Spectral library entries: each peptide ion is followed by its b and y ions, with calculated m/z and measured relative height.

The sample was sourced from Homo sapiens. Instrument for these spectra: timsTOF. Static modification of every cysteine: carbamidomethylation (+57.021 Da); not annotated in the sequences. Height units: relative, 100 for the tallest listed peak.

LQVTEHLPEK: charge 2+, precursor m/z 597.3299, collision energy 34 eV
242.150 35 b2+
341.218 50 b3+
373.208 94 y3+
486.292 61 y4+
571.309 19 b5+
623.351 66 y5+
708.367 33 b6+
752.394 58 y6+
821.452 20 b7+
853.441 100 y7+
952.510 24 y8+
1047.547 21 b9+
1080.568 56 y9+

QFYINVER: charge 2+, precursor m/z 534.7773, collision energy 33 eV
175.119 11 y1+
276.134 5 b2+
304.162 9 y2+
403.230 8 y3+
439.198 8 b3+
517.273 90 y4+
630.357 91 y5+
666.325 6 b5+
765.393 4 b6+
793.420 100 y6+
894.436 9 b7+
940.489 11 y7+

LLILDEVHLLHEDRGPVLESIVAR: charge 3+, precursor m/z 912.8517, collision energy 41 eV
227.175 64 b2+
545.341 47 y5+
568.370 68 b5+
598.859 68 y11++
656.373 99 y12++
845.965 91 y15++
902.507 87 y16++
933.540 31 b8+
971.037 68 y17++
1020.571 80 y18++
1085.092 70 y19++
1140.123 96 b20++
1142.606 100 y20++
1199.148 64 y21++
1255.690 9 y22++

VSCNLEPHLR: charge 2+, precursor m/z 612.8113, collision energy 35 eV
425.262 47 y3+
461.181 34 b4+
522.315 100 y4+
574.265 27 b5+
651.357 37 y5+
764.441 68 y6+
878.484 24 y7+
937.420 22 b8+
1038.515 22 y8+
1125.547 33 y9+

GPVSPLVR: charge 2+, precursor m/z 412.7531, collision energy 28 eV
254.150 39 b3+
484.324 100 y4+
551.319 52 b6+
571.356 83 y5+
650.387 75 b7+
670.425 68 y6+

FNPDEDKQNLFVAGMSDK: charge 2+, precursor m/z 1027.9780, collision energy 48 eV
262.119 100 b2+
349.172 41 y3+
480.212 63 y4+
537.234 54 y5+
603.241 53 b5+
608.271 63 y6+
707.339 21 y7+
846.363 38 b7+
854.408 61 y8+
967.492 45 y9+
974.421 11 b8+
1081.535 57 y10+
1201.548 62 b10+
1209.593 47 y11+
1348.617 21 b11+
1447.685 17 b12+
1452.715 43 y13+

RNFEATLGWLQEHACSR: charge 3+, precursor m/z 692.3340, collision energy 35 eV
262.151 25 y2+
315.642 34 y5++
422.182 30 y3+
444.193 22 y7++
493.219 68 y4+
500.735 56 y8++
538.270 37 b9++
547.262 30 b4+
593.775 100 y9++
594.812 5 b10++
618.299 26 b5+
622.285 21 y10++
630.278 53 y5+
658.841 36 b11++
678.828 36 y11++
719.347 49 b6+
759.320 82 y6+
791.892 15 b13++
827.410 29 b14++
832.431 15 b7+
887.379 48 y7+
889.453 48 b8+
1000.463 59 y8+
1075.532 37 b9+
1188.616 20 b10+
1243.564 12 y10+

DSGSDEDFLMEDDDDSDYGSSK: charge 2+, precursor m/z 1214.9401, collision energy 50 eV
234.145 34 y2+
378.198 59 y4+
462.147 52 b5+
541.262 49 y5+
591.189 40 b6+
656.289 36 y6+
706.216 75 b7+
743.321 36 y7+
853.285 33 b8+
858.348 29 y8+
966.369 100 b9+
973.375 9 y9+
1088.401 38 y10+
1097.409 36 b10+
1332.471 34 y12+
1456.506 6 b13+
1463.511 18 y13+